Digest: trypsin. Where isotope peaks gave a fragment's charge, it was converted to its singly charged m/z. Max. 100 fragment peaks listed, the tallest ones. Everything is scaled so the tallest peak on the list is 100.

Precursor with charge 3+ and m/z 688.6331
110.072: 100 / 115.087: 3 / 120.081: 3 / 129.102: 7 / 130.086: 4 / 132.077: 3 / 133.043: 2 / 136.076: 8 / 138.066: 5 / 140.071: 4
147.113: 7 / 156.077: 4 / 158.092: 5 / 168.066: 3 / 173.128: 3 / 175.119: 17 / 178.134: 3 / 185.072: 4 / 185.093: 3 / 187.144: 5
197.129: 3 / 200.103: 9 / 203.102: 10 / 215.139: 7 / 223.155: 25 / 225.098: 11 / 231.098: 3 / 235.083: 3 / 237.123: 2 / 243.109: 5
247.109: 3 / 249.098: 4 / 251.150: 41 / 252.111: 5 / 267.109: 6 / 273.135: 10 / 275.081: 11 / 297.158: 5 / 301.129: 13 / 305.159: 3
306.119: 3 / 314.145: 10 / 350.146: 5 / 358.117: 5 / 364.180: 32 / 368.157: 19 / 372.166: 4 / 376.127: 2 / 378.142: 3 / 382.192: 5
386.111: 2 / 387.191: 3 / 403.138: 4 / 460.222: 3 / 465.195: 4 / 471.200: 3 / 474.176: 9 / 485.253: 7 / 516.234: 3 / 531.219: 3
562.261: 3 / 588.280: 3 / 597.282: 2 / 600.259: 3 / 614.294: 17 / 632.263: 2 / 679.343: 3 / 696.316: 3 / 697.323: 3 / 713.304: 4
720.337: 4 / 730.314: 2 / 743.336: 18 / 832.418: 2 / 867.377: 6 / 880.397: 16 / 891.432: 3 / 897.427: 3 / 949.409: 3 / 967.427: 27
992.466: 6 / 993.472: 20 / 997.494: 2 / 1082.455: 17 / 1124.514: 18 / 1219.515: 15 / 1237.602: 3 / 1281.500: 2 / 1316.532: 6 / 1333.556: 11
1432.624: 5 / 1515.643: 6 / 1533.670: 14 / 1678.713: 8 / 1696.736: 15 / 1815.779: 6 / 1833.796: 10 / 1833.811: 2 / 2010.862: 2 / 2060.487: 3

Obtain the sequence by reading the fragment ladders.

Converting the precursor at m/z 688.6331 (3+) to neutral mass gives 2062.877 Da.

y series, C-terminal end first, starting from the mass of water plus a proton (19.018):
y1 175.119: +156.101 = R
y3 485.253: +310.134 = a gap that may be F + Y (this step gives no order)
y4 614.294: +129.041 = E
y5 743.336: +129.042 = E
y6 880.397: +137.061 = H
y7 967.427: +87.030 = S
y8 1082.455: +115.028 = D
y9 1219.515: +137.060 = H
y10 1333.556: +114.041 = N
y11 1432.624: +99.068 = V
y12 1533.670: +101.046 = T
y13 1696.736: +163.066 = Y
y14 1833.796: +137.060 = H
Delta (MH+ - last y): 230.09 = a gap that may be E + T (this step gives no order)

Reading the b ions from the N-terminus, with a proton (1.007) as the start:
b2 231.098: +230.091 = a gap that may be E + T, or M + V (this step gives no order)
b3 368.157: +137.059 = H
b4 531.219: +163.062 = Y
b5 632.263: +101.044 = T

Putting the steps together: [gap 230.091]HYTVNHDSHEE[gap 310.134]R. This is not a full sequence.

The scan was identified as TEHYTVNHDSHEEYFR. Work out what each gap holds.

TE weighs 230.090, for the gap of 230.091.
YF weighs 310.132, for the gap of 310.134.
Whole peptide: calculated 2062.877 Da, measured 2062.877.

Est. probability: 99%
Ion assignments:
  110.07 immonium H
  120.08 immonium F
  136.08 immonium Y
  158.09 y1-NH3
  175.12 y1
  203.10 a2
  225.10 internal-SH
  231.10 b2
  249.10 internal-EH-H2O
  252.11 internal-NH
  267.11 internal-EH
  273.14 internal-HY-CO
  301.13 internal-HY
  305.16 y2-NH3
  350.15 b3-H2O
  368.16 b3
  485.25 y3
  531.22 b4
  614.29 y4
  632.26 b5
  743.34 y5
  880.40 y6
  949.41 y7-H2O
  967.43 y7
  1082.46 y8
  1219.52 y9
  1316.53 y10-NH3
  1333.56 y10
  1432.62 y11
  1533.67 y12
  1678.71 y13-H2O
  1696.74 y13
  1815.78 y14-H2O
  1833.80 y14